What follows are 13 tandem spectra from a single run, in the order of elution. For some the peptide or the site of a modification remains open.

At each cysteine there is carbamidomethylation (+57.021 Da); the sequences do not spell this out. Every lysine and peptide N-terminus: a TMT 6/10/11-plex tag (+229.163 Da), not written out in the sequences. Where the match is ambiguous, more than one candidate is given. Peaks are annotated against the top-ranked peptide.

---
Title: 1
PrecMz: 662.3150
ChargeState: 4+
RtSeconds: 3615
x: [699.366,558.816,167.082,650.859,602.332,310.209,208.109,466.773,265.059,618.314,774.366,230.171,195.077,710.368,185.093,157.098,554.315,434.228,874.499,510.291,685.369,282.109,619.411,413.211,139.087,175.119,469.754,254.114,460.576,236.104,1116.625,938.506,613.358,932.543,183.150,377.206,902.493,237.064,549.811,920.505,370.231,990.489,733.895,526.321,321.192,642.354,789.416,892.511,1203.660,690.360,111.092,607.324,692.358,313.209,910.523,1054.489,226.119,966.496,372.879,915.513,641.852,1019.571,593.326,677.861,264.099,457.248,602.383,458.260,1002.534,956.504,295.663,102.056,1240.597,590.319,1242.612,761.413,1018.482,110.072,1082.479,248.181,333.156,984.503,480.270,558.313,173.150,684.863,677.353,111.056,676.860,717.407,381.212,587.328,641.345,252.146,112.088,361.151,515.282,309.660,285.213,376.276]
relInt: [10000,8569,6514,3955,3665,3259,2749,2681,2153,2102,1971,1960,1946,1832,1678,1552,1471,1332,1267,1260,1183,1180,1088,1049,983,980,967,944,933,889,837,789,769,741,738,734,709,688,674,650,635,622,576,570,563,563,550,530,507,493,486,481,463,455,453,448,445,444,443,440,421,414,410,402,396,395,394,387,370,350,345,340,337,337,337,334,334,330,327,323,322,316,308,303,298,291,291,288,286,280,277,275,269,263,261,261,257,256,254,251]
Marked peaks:
ion	m/z
y1 +R	175.119
y3 +SK	619.411
y3++	310.209
y6 +PTD	932.543
y6++	466.773
y7 +S	1019.571
y7++	510.291
y8 +P	1116.625
y8++	558.816
y8+++	372.879
y9 +S	1203.660
y9++	602.332
y10++ +P	650.859
b1 +M(ox)	377.206
b2 +G	434.228
b4 +PS	618.314
b8	1082.479
y3-NH3	602.383
y4-NH3	717.407
y6-NH3	915.513
y6-NH3++	458.260
y8-H2O++	549.811
y9-H2O++	593.326
y10-H2O++	641.852
y11-H3PO4++	685.369
y12-H3PO4++	733.895
b2-CH4SO	370.231
b4-CH4SO	554.315
b5-CH4SO	641.345
b6-H3PO4	774.366
b8-H3PO4	984.503
b8-CH4SO	1018.482
a4	590.319
a8	1054.489
imm(R-NH3)	112.088
cleaved tag	230.171
y10-H2O++ M+1	642.354
Likeliest peptide: M(ox)GPSSS(ph)PIPS(ph)PSPSPTDSKR
Certainty: 0.80
Close rivals: M(ox)GPSS(ph)SPIPS(ph)PSPSPTDSKR, probability 0.15
Same sequence; the site is what is uncertain.

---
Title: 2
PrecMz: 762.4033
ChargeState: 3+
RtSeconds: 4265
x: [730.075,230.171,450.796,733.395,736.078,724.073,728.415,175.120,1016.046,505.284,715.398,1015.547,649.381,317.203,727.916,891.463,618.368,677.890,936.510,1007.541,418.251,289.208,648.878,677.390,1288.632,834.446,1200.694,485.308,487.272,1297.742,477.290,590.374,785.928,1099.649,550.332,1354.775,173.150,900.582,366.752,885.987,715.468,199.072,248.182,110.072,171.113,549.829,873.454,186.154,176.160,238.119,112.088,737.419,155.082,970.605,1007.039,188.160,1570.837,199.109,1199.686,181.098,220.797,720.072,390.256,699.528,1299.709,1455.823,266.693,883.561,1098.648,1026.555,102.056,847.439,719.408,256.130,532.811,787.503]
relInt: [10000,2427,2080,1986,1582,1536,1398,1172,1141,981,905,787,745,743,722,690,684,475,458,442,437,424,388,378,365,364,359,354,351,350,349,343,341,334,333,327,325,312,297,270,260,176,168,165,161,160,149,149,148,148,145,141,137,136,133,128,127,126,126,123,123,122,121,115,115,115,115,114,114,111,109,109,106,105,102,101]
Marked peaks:
ion	m/z
y1 +R	175.120
y2++ +K	266.693
y4++ +SL	366.752
y6 +PA	900.582
y6++	450.796
b1 +S	317.203
b2 +T	418.251
b3 +S	505.284
b4 +I	618.368
b5 +D	733.395
b6 +T	834.446
b7 +G	891.463
y4-NH3	715.468
y6-NH3	883.561
y7-H3PO4++	485.308
y8-H3PO4	1098.648
y8-H3PO4++	549.829
y10-H3PO4++	648.878
y11-H3PO4++	677.390
y12-H3PO4++	727.916
b3-H2O	487.272
b7-H2O	873.454
a1	289.208
a2	390.256
a3	477.290
a4	590.374
internal TGP-H2O	238.119
internal TGP	256.130
imm(E)	102.056
imm(R-NH3)	112.088
cleaved tag	230.171
y11-H3PO4++ M+1	677.890
Likeliest peptide: STSIDTGPTES(ph)PASLKR
Certainty: 0.99
Close rivals: -

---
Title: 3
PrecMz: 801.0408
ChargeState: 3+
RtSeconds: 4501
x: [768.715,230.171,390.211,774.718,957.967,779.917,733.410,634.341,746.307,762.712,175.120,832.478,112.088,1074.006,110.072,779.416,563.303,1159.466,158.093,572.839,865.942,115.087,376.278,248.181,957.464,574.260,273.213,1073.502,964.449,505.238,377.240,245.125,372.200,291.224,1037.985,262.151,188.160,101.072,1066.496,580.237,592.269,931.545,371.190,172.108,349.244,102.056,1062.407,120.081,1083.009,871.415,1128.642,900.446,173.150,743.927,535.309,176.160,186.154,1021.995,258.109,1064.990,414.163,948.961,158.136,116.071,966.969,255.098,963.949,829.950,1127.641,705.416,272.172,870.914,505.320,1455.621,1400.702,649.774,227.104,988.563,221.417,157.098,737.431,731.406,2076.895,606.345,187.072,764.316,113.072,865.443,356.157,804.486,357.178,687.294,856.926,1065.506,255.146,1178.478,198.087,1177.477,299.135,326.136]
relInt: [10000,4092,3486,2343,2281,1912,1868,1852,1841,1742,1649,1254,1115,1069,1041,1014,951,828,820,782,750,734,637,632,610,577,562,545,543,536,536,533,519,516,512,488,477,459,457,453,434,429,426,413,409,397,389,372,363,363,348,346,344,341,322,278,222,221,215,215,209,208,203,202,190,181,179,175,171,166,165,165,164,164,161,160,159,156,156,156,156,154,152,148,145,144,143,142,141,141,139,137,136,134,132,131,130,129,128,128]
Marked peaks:
ion	m/z
y1 +R	175.120
y2 +S	262.151
y3 +Q	390.211
y4 +D	505.238
b1 +F	377.240
b3 +GE	563.303
b4 +A	634.341
b5 +V	733.410
b6 +V	832.478
b7 +V	931.545
b8 +G	988.563
b9++ +R	572.839
b14++	779.416
b16++ +GD	865.443
y1-NH3	158.093
y2-NH3	245.125
y3-H2O	372.200
y5-H3PO4	574.260
y7-H3PO4	746.307
y11-H3PO4	1062.407
y12-H3PO4	1159.466
y12-H3PO4++	580.237
y18-H3PO4++	870.914
y20-H3PO4++	963.949
b9-NH3	1127.641
b16-NH3++	856.926
b18-H3PO4++	957.464
a1	349.244
a3	535.309
a4	606.345
a5	705.416
a6	804.486
internal GEA	258.109
internal PGSG	299.135
internal GEAV	357.178
internal PGSGD	414.163
imm(Q)	101.072
imm(E)	102.056
imm(R-NH3)	112.088
imm(F)	120.081
cleaved tag	230.171
Likeliest peptide: FGEAVVVGRPGSGDGDS(ph)DQSR
Certainty: 0.95
Close rivals: -

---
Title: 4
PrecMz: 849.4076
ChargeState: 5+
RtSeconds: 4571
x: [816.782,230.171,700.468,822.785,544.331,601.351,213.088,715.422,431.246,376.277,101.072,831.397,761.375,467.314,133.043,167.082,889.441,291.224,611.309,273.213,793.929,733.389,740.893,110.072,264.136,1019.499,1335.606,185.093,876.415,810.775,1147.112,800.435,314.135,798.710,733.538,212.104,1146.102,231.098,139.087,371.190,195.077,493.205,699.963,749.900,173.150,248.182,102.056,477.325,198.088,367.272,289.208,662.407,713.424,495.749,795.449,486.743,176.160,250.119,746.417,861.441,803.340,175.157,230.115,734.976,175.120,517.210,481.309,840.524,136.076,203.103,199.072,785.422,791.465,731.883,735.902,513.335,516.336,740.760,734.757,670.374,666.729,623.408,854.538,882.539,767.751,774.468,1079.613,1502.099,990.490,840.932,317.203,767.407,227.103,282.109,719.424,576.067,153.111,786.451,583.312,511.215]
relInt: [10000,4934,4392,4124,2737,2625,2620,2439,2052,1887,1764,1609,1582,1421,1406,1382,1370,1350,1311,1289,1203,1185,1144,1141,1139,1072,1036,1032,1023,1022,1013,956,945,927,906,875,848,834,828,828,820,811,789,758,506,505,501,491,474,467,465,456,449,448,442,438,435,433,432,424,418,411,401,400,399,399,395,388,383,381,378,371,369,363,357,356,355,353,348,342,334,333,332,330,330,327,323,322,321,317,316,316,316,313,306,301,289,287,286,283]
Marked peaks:
ion	m/z
y1 +K	376.277
y2 +K	733.538
y2++	367.272
y6++	700.468
y6+++	467.314
b3 +GGS	431.246
b4 +L	544.331
b5 +G	601.351
b7 +CQ	889.441
b8 +T	990.490
b11 +ETD	1335.606
y7-H3PO4++	734.976
a4	516.336
internal GAT-H2O	212.104
internal GAT	230.115
internal TDP	314.135
imm(Q)	101.072
imm(E)	102.056
imm(C(cam))	133.043
imm(Y)	136.076
cleaved tag	230.171
Likeliest peptide: GGSLGCQTETDPDTQS(ph)PPYM(ox)GATS(ph)PPKDKK
Certainty: 0.45
Close rivals: GGSLGCQTETDPDTQSPPY(ph)M(ox)GATS(ph)PPKDKK, probability 0.15; GGSLGCQTETDPDTQSPPYM(ox)GAT(ph)S(ph)PPKDKK, probability 0.10; GGSLGCQTETDPDT(ph)QSPPYM(ox)GATS(ph)PPKDKK, probability 0.10
Same sequence; the site is what is uncertain.

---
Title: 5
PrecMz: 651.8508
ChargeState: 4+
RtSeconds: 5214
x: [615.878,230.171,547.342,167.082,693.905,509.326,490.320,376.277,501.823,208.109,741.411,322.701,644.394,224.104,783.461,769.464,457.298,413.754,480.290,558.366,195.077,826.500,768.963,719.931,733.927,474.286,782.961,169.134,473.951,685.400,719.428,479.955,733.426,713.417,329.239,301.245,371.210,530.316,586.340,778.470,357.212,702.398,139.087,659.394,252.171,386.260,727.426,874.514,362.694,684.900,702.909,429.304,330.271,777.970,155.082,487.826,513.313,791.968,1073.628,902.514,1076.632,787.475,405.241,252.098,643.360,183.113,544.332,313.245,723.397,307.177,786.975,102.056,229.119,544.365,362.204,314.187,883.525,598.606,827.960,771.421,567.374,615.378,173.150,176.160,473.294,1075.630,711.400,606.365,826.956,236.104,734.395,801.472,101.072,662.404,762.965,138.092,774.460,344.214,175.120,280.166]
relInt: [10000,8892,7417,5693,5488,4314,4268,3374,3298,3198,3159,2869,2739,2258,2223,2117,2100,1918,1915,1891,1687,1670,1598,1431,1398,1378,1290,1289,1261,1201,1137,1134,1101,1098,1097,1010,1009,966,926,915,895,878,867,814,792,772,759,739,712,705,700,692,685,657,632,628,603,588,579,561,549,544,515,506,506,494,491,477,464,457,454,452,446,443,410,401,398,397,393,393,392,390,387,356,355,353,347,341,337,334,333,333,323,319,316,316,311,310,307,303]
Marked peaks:
ion	m/z
y1 +K	376.277
y2 +N	490.320
y3 +G	547.342
y4 +P	644.394
y4++	322.701
b1 +V	329.239
b2 +G	386.260
b3 +A	457.298
b4 +S	544.332
b6++ +TK	501.823
b7++ +L	558.366
b8++ +D	615.878
b9++ +S	659.394
y2-NH3	473.294
y3-NH3	530.316
y4-NH3++	314.187
y5-H3PO4	713.417
y5-H3PO4++	357.212
y6-H3PO4	826.500
y6-H3PO4++	413.754
b10-H3PO4++	693.905
b12-H3PO4++	791.968
a1	301.245
a3	429.304
internal PG	155.082
internal LD	229.119
cleaved tag	230.171
Likeliest peptide: VGASTKLDSS(ph)PVLS(ph)PGNK
Certainty: 0.95
Close rivals: -

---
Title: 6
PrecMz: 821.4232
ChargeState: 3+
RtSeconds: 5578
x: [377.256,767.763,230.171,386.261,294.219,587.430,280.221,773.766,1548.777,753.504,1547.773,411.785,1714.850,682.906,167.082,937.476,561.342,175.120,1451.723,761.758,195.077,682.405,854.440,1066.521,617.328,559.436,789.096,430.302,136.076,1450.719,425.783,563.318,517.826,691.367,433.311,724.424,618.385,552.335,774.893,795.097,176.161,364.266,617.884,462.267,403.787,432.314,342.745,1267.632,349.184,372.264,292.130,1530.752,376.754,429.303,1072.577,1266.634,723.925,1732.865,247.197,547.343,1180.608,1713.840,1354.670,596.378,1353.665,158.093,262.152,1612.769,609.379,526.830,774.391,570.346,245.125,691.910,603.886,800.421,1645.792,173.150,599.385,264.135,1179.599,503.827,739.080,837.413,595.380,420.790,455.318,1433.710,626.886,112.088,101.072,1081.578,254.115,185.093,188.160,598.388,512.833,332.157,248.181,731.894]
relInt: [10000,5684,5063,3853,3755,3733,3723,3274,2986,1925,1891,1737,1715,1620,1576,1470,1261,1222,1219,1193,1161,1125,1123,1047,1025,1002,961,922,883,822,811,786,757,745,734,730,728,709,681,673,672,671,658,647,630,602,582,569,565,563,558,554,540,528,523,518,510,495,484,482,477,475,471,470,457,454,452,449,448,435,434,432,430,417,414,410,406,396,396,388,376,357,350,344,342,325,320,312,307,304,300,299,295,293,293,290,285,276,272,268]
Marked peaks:
ion	m/z
y1 +R	175.120
y2 +S	262.152
y3 +S	349.184
y4 +L	462.267
y5 +T	563.318
y7 +YQ	854.440
b1 +K	587.430
b1++	294.219
b2++ +P	342.745
y1-NH3	158.093
y2-NH3	245.125
y3-NH3	332.157
y7-NH3	837.413
y8-CH4SO	937.476
y9-CH4SO	1066.521
y10-CH4SO	1179.599
y11-CH4SO	1266.634
y12-CH4SO	1353.665
y13-CH4SO	1450.719
y14-CH4SO	1547.773
b3-H3PO4	753.504
b3-H3PO4++	377.256
b4-H3PO4++	425.783
b6-H3PO4++	517.826
b7-H3PO4++	561.342
b8-H3PO4++	617.884
b9-H3PO4++	682.405
a1	559.436
imm(Q)	101.072
imm(R-NH3)	112.088
imm(Y)	136.076
cleaved tag	230.171
b8-H3PO4++ M+1	618.385
b9-H3PO4++ M+1	682.906
y10-CH4SO M+1	1180.608
y11-CH4SO M+1	1267.632
y12-CH4SO M+1	1354.670
y13-CH4SO M+1	1451.723
y14-CH4SO M+1	1548.777
Likeliest peptide: KPS(ph)PPSSLEM(ox)YQTLSSR
Certainty: 0.95
Close rivals: -

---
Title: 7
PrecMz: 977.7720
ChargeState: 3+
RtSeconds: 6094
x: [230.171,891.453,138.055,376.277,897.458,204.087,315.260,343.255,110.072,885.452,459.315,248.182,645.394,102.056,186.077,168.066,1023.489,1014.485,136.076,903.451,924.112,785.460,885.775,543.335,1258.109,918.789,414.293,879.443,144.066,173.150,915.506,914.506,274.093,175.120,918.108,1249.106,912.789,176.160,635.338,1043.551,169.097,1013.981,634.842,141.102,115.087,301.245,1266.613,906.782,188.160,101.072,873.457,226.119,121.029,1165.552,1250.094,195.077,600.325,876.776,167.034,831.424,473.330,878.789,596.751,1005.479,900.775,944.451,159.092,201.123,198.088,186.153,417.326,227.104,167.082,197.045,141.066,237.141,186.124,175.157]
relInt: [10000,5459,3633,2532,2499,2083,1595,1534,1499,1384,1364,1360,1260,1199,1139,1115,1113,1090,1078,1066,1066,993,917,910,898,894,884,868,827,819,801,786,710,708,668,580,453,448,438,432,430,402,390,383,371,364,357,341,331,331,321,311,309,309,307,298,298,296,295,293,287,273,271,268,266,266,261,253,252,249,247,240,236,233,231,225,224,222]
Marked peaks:
ion	m/z
y1 +K	376.277
y7++	596.751
b1 +I	343.255
b2 +A	414.293
b3 +E	543.335
b5 +LE	785.460
b6 +E	914.506
b7 +E	1043.551
b8++ +R	600.325
y2-CH4SO	459.315
y3-CH4SO	645.394
b9-H3PO4++	634.842
a1	315.260
imm(Q)	101.072
imm(E)	102.056
imm(W)	159.092
cleaved tag	230.171
b9-H3PO4++ M+1	635.338
b6 M+1	915.506
Likeliest peptide: IAELEEERS(ph)QGSTSNS(ph)DWM(ox)K
Certainty: 0.30
Close rivals: IAELEEERS(ph)QGSTS(ph)NSDWM(ox)K, probability 0.20; IAELEEERS(ph)QGS(ph)TSNSDWM(ox)K, probability 0.10; IAELEEERS(ph)QGST(ph)SNSDWM(ox)K, probability 0.10
Same sequence; the site is what is uncertain.

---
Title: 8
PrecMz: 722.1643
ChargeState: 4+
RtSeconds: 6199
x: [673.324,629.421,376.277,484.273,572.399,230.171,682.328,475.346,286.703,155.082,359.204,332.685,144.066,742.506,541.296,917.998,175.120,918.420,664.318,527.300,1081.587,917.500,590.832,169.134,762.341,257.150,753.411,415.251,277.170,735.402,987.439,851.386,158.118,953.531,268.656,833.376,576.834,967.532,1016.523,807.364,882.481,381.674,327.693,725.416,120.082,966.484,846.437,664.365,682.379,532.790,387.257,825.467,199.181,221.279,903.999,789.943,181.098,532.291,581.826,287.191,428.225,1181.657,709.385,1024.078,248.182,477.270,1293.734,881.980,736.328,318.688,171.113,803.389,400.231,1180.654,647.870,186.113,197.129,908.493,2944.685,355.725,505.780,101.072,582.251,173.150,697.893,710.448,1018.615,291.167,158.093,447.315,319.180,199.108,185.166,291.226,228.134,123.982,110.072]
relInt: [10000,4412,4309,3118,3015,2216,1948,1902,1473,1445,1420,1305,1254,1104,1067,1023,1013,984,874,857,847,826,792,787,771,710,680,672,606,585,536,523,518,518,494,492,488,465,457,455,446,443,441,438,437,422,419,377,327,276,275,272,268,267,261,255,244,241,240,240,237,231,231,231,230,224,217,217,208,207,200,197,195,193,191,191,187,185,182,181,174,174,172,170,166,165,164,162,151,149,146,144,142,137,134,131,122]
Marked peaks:
ion	m/z
y1 +K	376.277
y2 +V	475.346
y3 +P	572.399
y3++	286.703
y4 +G	629.421
y5 +L	742.506
b1 +G	287.191
b2 +Q	415.251
b3 +S(ph)	582.251
b6 +PTA	851.386
b15++	966.484
b3-H3PO4	484.273
b5-H3PO4	682.379
b5-H2O	762.341
b6-H3PO4	753.411
b6-H2O	833.376
b14-H3PO4++	881.980
b15-H3PO4++	917.500
a2	387.257
internal GAV	228.134
internal PGPTKD	825.467
imm(Q)	101.072
cleaved tag	230.171
b14-H3PO4++ M+1	882.481
b15-H3PO4++ M+1	917.998
Likeliest peptide: GQS(ph)PTAPGPTKDQGAVLLGPVK
Certainty: 0.99
Close rivals: -

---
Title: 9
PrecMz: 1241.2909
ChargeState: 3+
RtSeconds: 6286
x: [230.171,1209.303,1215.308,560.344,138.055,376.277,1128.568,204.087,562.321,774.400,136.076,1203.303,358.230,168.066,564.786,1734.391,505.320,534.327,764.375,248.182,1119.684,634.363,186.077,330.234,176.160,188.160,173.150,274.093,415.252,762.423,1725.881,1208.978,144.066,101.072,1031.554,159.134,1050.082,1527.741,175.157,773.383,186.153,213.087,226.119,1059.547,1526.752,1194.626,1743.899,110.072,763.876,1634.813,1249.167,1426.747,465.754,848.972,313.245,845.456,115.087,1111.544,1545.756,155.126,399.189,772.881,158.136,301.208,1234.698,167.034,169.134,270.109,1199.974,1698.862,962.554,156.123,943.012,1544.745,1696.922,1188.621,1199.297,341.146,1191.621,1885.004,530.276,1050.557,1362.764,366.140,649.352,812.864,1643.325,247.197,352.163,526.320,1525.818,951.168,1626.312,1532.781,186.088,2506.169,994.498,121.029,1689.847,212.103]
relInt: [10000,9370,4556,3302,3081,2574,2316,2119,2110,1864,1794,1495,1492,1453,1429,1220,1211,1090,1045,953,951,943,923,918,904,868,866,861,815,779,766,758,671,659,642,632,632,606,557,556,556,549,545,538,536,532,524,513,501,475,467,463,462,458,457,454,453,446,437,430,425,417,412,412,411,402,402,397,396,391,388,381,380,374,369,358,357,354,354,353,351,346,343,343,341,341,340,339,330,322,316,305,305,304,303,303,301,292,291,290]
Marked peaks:
ion	m/z
y1 +K	376.277
y2 +E	505.320
y3 +E	634.363
y4 +Q	762.423
y5 +K	1119.684
y5++	560.344
y6 +D	1234.698
y7 +Q	1362.764
y8 +Y	1525.818
b1 +Q	358.230
b2 +G	415.252
b3 +F	562.321
b5 +PD	774.400
b6++ +R	465.754
b7 +E	1059.547
b7++	530.276
b12++	812.864
b23++	1544.745
y17-NH3++	1191.621
b8-H3PO4	1128.568
b8-H3PO4++	564.786
b12-H3PO4	1526.752
b12-H3PO4++	763.876
a1	330.234
a3	534.327
a7	1031.554
internal PVSD	399.189
imm(Q)	101.072
imm(Y)	136.076
cleaved tag	230.171
Likeliest peptide: QGFPDRES(ph)PVSDLTSTGLYQDKQEEK
Certainty: 0.98
Close rivals: -

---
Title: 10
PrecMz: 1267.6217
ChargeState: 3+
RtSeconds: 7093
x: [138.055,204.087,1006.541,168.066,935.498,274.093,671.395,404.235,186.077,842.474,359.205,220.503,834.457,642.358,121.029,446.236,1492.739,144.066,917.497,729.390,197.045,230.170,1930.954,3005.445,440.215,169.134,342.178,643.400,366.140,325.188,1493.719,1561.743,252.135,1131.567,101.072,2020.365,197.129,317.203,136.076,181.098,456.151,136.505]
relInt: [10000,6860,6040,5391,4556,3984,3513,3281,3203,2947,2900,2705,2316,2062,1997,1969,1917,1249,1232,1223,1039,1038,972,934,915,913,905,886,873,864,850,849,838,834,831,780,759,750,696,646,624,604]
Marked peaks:
ion	m/z
y3 +PSR	359.205
y4 +S	446.236
y6 +PV	642.358
y7 +S	729.390
y8 +I	842.474
y11 +SSD	1131.567
y14 +PTY	1492.739
b1 +S	317.203
b2 +S	404.235
b5 +PGL	671.395
b6 +Y	834.457
b7 +T	935.498
b8 +A	1006.541
y3-NH3	342.178
y15-H3PO4	1561.743
b7-H2O	917.497
a5	643.400
internal PV-CO	169.134
internal PV	197.129
internal PVQ	325.188
internal PVQD	440.215
imm(Q)	101.072
imm(Y)	136.076
cleaved tag	230.170
Likeliest peptide: SSPGLYTAPVQDSLQPTAVS(ph)PTYSSDISPVSPSR
Certainty: 0.70
Close rivals: SSPGLYTAPVQDS(ph)LQPTAVSPTYSSDISPVSPSR, probability 0.15
Same sequence; the site is what is uncertain.

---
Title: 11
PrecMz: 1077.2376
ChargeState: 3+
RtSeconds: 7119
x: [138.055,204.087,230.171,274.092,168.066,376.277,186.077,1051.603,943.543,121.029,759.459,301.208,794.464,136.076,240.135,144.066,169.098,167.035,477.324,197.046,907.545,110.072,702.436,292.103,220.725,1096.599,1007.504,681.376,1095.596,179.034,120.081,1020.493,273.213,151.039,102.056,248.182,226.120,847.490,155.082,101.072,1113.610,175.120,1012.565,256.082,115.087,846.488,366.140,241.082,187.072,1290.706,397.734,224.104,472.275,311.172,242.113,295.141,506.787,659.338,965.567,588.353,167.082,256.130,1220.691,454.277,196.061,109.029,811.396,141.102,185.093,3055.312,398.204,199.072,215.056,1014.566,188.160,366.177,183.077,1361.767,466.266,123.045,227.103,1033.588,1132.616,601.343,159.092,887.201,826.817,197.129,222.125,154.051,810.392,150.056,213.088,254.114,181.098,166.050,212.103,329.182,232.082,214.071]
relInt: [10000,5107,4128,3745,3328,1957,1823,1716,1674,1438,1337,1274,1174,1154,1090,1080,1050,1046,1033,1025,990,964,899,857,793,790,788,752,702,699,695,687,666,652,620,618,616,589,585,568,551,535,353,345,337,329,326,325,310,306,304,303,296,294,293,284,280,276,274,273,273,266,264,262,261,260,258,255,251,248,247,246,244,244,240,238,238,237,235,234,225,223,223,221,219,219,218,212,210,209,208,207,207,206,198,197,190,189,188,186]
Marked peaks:
ion	m/z
y1 +K	376.277
y2 +T	477.324
y4 +PQ	702.436
y5 +G	759.459
y6 +S	846.488
y7 +P	943.543
y7++	472.275
b1 +A	301.208
b5	681.376
b6 +L	794.464
b7 +L	907.545
b9 +GS	1051.603
b13	1361.767
y3-NH3	588.353
y8-H3PO4	1012.565
y8-H3PO4++	506.787
y9-H3PO4	1113.610
b9-H2O	1033.588
a1	273.213
internal GSP-H2O	224.104
internal PAA	240.135
internal GSP	242.113
internal SPA	256.130
internal PAAA	311.172
internal PAAAS	398.204
imm(Q)	101.072
imm(E)	102.056
cleaved tag	230.171
Likeliest peptide: APPEGLLGSPAAASGESALLTS(ph)PSGPQTK
Certainty: 0.95
Close rivals: -

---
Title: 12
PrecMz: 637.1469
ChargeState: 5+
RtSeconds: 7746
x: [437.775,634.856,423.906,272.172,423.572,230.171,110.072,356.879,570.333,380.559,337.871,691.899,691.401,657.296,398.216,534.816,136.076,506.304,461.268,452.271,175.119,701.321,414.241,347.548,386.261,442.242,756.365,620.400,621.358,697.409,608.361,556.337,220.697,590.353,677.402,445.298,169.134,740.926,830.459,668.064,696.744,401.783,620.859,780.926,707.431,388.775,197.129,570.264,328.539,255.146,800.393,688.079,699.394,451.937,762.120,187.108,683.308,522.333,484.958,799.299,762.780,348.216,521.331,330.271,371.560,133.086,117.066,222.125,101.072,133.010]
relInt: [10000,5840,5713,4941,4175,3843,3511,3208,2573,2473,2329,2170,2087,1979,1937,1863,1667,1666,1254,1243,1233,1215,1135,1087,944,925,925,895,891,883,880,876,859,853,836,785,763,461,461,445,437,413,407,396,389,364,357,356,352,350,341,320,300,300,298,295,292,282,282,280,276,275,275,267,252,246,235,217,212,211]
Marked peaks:
ion	m/z
y1 +R	175.119
y2 +P	272.172
y7	799.299
b4++	437.775
b5++ +H	506.304
b5+++	337.871
b6++ +G	534.816
b6+++	356.879
b7++ +A	570.333
b7+++	380.559
b8++ +E	634.856
b8+++	423.572
b9++ +I	691.401
b9+++	461.268
b10++ +V	740.926
b13+++ +YKS	696.744
b15+++ +PV	762.120
y2-NH3	255.146
y4-H3PO4	442.242
y7-H3PO4	701.321
y8-H3PO4	800.393
internal PV-CO	169.134
internal VS	187.108
internal PV	197.129
internal KS	445.298
internal YK	521.331
internal YKS-H2O	590.353
internal YKS	608.361
internal VYK	620.400
internal VYKS	707.431
imm(H)	110.072
imm(Y)	136.076
cleaved tag	230.171
b8+++ M+1	423.906
b9++ M+1	691.899
Likeliest peptide: AKTDHGAEIVYKSPVVSGDTS(ph)PR
Certainty: 0.90
Close rivals: AKTDHGAEIVYKSPVVSGDT(ph)SPR, probability 0.05
Same sequence; the site is what is uncertain.

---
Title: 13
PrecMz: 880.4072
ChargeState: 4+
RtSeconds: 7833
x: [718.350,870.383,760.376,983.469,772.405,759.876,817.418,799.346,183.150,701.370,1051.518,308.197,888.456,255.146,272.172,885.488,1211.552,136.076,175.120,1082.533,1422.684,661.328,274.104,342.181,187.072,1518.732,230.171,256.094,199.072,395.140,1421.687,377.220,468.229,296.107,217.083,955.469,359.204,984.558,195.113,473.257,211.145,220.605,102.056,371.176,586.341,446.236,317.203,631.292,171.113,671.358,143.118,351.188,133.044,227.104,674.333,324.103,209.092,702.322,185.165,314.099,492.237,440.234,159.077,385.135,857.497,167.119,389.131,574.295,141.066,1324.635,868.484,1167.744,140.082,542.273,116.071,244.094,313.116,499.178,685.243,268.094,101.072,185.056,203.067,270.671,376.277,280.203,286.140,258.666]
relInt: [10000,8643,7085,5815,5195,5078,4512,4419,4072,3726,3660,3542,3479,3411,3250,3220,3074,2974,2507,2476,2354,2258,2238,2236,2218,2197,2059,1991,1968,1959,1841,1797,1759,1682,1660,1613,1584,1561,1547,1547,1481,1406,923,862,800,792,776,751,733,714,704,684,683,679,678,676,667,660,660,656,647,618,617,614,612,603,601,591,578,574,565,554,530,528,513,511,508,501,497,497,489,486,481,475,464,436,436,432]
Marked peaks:
ion	m/z
y1 +R	175.120
y2 +P	272.172
y3 +S	359.204
y4 +S	446.236
y5 +Q	574.295
y6 +S	661.328
y7 +G	718.350
y8 +V	817.418
y9 +A	888.456
y10 +Y	1051.518
y11 +C	1211.552
y12 +I	1324.635
y13 +P	1421.687
y14 +P	1518.732
y14++	759.876
b1 +S	317.203
b5	799.346
b6 +A	870.383
b7 +L	983.469
b8 +V	1082.533
y2-NH3	255.146
y3-NH3	342.181
b3-H3PO4	473.257
b4-H3PO4	586.341
b5-H3PO4	701.370
b6-H3PO4	772.405
b7-H3PO4	885.488
b8-H3PO4	984.558
a7	955.469
internal VA-CO	143.118
internal DA-CO	159.077
internal PP-CO	167.119
internal VA	171.113
internal PI-CO	183.150
internal DS-H2O	185.056
internal DA	187.072
internal PP	195.113
internal SE-H2O	199.072
internal DS	203.067
internal EP-H2O	209.092
internal PI	211.145
internal SE	217.083
internal EP	227.104
internal GEG	244.094
internal ADS-H2O	256.094
internal ADS	274.104
internal VAD	286.140
internal CY-CO	296.107
internal PPI	308.197
internal CY	324.103
internal PIC	371.176
internal DSEG	389.131
internal CYA	395.140
internal PPIC	468.229
internal PPICY	631.292
imm(Q)	101.072
imm(E)	102.056
imm(C(cam))	133.044
imm(Y)	136.076
cleaved tag	230.171
y14++ M+1	760.376
y13 M+1	1422.684
Likeliest peptide: SS(ph)SLDALVADSEGEGGSEPPICYAVGSQSSPR
Certainty: 0.55
Close rivals: SSS(ph)LDALVADSEGEGGSEPPICYAVGSQSSPR, probability 0.45
Same sequence; the site is what is uncertain.

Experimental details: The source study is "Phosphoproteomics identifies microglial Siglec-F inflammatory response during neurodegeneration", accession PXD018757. Organism: Mus musculus. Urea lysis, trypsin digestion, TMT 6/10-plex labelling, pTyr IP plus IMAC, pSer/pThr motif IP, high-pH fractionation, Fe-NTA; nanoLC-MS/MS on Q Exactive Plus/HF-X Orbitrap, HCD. Sample details: method: TMT labelled, phosphopeptide enrichment, LC-MS/MS. The proteins underwent trypsin digestion. The peptide ions were fragmented by HCD.